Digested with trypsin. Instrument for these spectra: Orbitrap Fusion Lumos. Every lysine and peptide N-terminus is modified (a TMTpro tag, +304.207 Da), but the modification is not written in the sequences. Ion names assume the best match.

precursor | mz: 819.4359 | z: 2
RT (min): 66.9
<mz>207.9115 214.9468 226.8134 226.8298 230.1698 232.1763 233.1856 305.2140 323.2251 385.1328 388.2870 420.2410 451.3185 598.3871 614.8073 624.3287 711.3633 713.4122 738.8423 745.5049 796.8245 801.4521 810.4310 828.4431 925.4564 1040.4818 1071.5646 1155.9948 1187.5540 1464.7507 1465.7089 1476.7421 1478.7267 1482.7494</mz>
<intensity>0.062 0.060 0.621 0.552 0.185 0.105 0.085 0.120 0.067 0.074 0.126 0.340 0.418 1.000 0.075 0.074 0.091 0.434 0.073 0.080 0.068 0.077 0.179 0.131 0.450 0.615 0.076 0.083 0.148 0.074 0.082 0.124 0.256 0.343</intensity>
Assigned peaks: intact tag (305.2140); b1 (420.2410); y1 (451.3185); y2 (598.3871); b3 (624.3287); b4 (711.3633); y3 (713.4122); b5 (810.4310); y4 (828.4431); b6 (925.4564); b7 (1040.4818); y7 (1071.5646); b8 (1187.5540)
Candidate: DFGSVDN[Deamidated]FK
Certainty: 99%
Mods: deamidation on N7
Formula: C62[13C]14H114N12[15N]4O23
Calculated monoisotopic mass: 1636.8594 Da
Explained intensity: 55%
Cleavages seen: 8 of 8
Residues whose order the peaks leave open: none